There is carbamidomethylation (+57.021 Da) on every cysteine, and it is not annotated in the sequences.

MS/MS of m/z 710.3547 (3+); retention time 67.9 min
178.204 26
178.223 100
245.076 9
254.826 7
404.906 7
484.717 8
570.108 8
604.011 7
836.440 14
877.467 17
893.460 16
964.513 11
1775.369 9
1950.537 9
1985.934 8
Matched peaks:
877.467  y(7)
964.513  y(8) +S
893.460  y(14)^2
245.076  b(2) +ED
Candidate: EDVDDIK[GG]VHSPYEISIR
Conf.: 90%
Runners-up: none in contention
Molecular formula: C92H145N25O33
Theoretical neutral mass: 2128.0437 Da
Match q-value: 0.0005

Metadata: The biological source of the sample is Homo sapiens. Recorded for this sample: strain: HEK293T; material: cells; extract: K-ε-GG ubiquitin remnant peptide enrichment. Peptides were produced with trypsin as the protease. Instrument: Orbitrap Fusion Lumos (fragmentation by HCD).